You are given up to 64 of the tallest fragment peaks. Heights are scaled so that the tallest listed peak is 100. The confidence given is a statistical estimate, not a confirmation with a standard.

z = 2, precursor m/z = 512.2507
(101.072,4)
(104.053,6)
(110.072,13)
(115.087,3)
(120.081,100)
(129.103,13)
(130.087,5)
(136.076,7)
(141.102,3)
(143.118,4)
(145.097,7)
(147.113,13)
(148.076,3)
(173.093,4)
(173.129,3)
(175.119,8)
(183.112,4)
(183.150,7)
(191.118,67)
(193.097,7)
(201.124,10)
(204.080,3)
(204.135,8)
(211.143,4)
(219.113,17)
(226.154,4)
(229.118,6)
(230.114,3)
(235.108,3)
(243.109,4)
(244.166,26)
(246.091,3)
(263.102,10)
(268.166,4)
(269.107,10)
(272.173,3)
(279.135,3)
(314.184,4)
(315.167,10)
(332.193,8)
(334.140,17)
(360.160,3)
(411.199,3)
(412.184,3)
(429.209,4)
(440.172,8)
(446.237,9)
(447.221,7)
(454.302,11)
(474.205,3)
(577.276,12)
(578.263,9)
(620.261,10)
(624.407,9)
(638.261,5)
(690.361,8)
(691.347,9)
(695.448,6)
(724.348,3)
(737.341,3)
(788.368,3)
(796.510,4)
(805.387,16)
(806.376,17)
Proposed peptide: AFDLMNQGK, firm
PTMs: none; Formula: C44H70N12O14S; Share of listed intensity explained: 63%; Bonds covered: 7 of 8; Organism: Homo sapiens; Residues the ladder does not order: A1-F2
Annotated peaks:
101.07,imm(Q)
104.05,imm(M)
120.08,imm(F)
129.10,y1-H2O
130.09,y1-NH3
147.11,y1
191.12,a2
201.12,internal DL-CO
204.14,y2
219.11,b2
229.12,internal DL
235.11,internal FD-CO
243.11,internal NQ
246.09,internal MN
263.10,internal FD
314.18,y3-H2O
315.17,y3-NH3
332.19,y3
334.14,b3
360.16,internal DLM
429.21,b4-H2O
446.24,y4
447.22,b4
474.21,internal DLMN
577.28,y5
578.26,b5
690.36,y6
788.37,y7-NH3
805.39,y7

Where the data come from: Material from Homo sapiens was analysed. Recorded for this sample: material: liver tissue; method: LC-MS/MS, Q Exactive HF. Fragmentation used: HCD.